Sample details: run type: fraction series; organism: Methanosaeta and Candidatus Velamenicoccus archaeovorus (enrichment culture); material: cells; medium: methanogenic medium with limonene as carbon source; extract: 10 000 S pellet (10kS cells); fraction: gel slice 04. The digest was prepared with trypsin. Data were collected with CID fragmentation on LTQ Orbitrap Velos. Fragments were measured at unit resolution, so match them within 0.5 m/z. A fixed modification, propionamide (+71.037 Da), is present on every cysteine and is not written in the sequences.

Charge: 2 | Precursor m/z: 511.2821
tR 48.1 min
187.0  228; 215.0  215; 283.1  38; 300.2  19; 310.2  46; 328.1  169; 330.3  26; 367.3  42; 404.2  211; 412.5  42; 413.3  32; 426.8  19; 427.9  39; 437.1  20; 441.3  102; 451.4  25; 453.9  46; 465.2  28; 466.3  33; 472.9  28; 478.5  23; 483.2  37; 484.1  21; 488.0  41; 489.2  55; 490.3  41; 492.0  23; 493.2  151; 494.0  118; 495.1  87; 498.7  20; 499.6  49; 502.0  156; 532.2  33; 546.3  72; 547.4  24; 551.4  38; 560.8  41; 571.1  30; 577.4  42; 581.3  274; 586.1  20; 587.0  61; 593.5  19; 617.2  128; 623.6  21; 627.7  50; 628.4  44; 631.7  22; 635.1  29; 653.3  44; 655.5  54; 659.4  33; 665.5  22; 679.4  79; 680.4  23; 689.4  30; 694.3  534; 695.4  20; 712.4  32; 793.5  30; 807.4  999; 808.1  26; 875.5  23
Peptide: DVLIDVGYK
Match probability: 0.99
Mods: none
Calculated mass: 1020.5492 Da
Precursor error: +0.5 ppm
Matched intensity: 61%
Backbone bonds with an ion: 7 of 8
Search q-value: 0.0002
Measured neutral mass: 1020.550 Da
Order not fixed by the main ion series: D1-V2
Matched peaks:
187.0  228 (a2); 215.0  215 (b2); 283.1  38 (?); 300.2  19 (a3); 310.2  46 (?); 328.1  169 (b3); 330.3  26 (?); 367.3  42 (y3); 404.2  211 (y7++); 412.5  42 (?); 413.3  32 (?); 426.8  19 (?); 427.9  39 (?); 437.1  20 (?); 441.3  102 (b4); 451.4  25 (?); 453.9  46 (?); 465.2  28 (?); 466.3  33 (y4); 472.9  28 (?); 478.5  23 (?); 483.2  37 (?); 484.1  21 (?); 488.0  41 (?); 489.2  55 (?); 490.3  41 (?); 492.0  23 (?); 493.2  151 (?); 494.0  118 (?); 495.1  87 (?); 498.7  20 (?); 499.6  49 (?); 502.0  156 (prec-H2O++); 532.2  33 (?); 546.3  72 (?); 547.4  24 (?); 551.4  38 (?); 560.8  41 (?); 571.1  30 (?); 577.4  42 (?); 581.3  274 (y5); 586.1  20 (?); 587.0  61 (?); 593.5  19 (?); 617.2  128 (?); 623.6  21 (?); 627.7  50 (?); 628.4  44 (?); 631.7  22 (?); 635.1  29 (?); 653.3  44 (?); 655.5  54 (b6); 659.4  33 (?); 665.5  22 (?); 679.4  79 (?); 680.4  23 (?); 689.4  30 (?); 694.3  534 (y6); 695.4  20 (y6 M+1); 712.4  32 (b7); 793.5  30 (?); 807.4  999 (y7); 808.1  26 (?); 875.5  23 (b8)